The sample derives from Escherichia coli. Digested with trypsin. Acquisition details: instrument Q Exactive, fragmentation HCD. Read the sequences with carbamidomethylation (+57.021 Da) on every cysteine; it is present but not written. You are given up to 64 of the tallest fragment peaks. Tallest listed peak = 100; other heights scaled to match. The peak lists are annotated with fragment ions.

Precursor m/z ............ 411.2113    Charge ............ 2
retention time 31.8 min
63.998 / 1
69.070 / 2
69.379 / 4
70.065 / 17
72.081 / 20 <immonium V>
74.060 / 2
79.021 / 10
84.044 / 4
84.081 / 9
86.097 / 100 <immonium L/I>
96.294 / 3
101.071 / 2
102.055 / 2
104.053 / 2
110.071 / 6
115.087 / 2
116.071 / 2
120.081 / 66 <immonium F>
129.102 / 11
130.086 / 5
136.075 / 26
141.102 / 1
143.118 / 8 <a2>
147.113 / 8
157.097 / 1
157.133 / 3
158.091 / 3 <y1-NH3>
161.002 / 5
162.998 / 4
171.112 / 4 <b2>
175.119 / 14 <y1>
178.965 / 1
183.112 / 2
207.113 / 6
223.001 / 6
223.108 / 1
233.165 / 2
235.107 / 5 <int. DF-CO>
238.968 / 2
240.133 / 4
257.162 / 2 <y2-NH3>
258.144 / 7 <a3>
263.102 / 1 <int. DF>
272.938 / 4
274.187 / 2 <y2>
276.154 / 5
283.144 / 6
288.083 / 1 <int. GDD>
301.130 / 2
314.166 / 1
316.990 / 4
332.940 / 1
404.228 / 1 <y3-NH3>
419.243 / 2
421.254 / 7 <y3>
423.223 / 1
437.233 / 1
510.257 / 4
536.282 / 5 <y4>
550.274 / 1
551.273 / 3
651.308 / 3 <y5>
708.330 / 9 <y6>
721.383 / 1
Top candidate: LGDDFVR [0.99]
Mods: none; Formula: C36H56N10O12; Theoretical neutral mass: 820.4079 Da; Precursor error: +0.2 ppm; Intensity explained: 57%; Backbone bonds with an ion: 6 of 6; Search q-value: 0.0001; From protein: Arabinose 5-phosphate isomerase GutQ (gutQ, Q8X4S5); Protein positions: 27-33; Taxon: Escherichia coli; Residues the ladder does not order: none